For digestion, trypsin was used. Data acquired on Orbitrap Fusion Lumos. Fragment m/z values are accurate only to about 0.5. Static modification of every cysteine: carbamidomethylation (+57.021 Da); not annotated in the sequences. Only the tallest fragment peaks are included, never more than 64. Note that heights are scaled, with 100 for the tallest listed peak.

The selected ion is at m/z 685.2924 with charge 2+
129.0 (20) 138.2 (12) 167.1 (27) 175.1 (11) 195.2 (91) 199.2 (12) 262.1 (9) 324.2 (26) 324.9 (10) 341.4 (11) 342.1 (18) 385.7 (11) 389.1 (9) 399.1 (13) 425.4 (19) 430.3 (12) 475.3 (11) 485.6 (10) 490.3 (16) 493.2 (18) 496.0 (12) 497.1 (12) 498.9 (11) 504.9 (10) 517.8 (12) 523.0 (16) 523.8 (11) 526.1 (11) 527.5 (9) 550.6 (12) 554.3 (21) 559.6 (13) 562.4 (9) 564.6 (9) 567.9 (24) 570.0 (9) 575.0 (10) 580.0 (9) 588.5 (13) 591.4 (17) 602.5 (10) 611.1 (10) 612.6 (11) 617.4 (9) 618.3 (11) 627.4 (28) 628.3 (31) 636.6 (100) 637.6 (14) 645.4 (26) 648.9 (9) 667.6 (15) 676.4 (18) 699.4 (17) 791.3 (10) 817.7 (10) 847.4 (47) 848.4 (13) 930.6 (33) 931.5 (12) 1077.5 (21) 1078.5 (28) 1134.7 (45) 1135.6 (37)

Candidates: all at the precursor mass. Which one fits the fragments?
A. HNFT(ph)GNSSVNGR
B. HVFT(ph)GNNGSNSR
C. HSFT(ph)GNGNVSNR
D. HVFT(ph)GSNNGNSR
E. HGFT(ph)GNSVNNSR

Option: E; peptide: HGFT(ph)GNSVNNSR.

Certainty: 99%
Fragment assignments: a2 167.1; y1 175.1; b2 195.2; y2 262.1; b3-H2O 324.2; b3 342.1; y4 490.3; b4 523.0; parent-H3PO4 2+ 636.6; y6 676.4; y8 847.4; y8 iso1 848.4; y9-H3PO4 930.6; y9-H3PO4 iso1 931.5; y10-H3PO4 1077.5